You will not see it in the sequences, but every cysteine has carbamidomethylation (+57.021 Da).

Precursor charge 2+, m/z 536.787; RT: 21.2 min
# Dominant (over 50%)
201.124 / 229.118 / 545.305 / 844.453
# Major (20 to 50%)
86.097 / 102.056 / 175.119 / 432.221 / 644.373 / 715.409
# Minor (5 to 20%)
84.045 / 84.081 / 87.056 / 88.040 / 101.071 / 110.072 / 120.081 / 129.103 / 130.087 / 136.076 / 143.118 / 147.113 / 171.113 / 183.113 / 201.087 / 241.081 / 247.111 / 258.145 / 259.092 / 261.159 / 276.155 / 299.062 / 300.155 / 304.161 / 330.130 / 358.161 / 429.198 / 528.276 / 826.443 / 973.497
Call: VEEAVLQER
Confidence in the match: firm, 99%
Competing matches: none
Explained intensity: 80% | Measured neutral mass: 1071.559 Da | Order not shown by the fragments: none
Ions assigned: Imm-E-H2O = 84.05; Imm-L/I = 86.10; Imm-Q = 101.07; Imm-E = 102.06; internal AV-CO = 143.12; internal AV = 171.11; y1 = 175.12; internal EA = 201.09; a2 = 201.12; b2 = 229.12; internal EE-H2O = 241.08; internal EE = 259.09; internal EAV = 300.16; y2 = 304.16; internal EEA = 330.13; b3 = 358.16; b4 = 429.20; y3 = 432.22; y4 = 545.31; y5 = 644.37; y6 = 715.41; y7-H2O = 826.44; y7 = 844.45; y8 = 973.50

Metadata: The enzyme used for digestion was trypsin. The method of fragmentation was HCD.